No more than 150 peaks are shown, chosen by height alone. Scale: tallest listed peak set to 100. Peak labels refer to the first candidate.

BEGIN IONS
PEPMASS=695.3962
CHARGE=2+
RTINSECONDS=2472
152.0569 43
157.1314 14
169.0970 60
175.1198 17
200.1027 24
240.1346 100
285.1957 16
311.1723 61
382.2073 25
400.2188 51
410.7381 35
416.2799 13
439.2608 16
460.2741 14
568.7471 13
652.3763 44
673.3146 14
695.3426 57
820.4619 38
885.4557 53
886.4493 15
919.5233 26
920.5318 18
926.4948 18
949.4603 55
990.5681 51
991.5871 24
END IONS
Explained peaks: 400.2188: y(5), 439.2608: b(5), 652.3763: b(8) +AAA, 820.4619: b(10) +PA, 410.7381: b(10)^2, 919.5233: b(11) +V, 460.2741: b(11)^2, 990.5681: b(12) +A, 240.1346: int(PAA), 311.1723: int(PAAA), 920.5318: b(11) isotope
Top candidate: AAAKPAAAPAVAPAAAA, 0.90
Modified residues: none | Calculated mass: 1388.7776 Da | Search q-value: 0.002 | Protein match: Histone H1-like protein HC2 (Rmet_3071, Q1LIT3) | Residues: 167-183 | Species: Cupriavidus metallidurans | Specificity: one end was not made by the enzyme | Order taken from the database: A1-P5, P9-A10, P13-A17

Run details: The sample was obtained from Cupriavidus metallidurans CH34. Sample details: medium: Tris-buffered mineral salt medium with sodium gluconate. Protein digestion was performed with trypsin. Spectra from Orbitrap Exploris 480, fragmentation method HCD.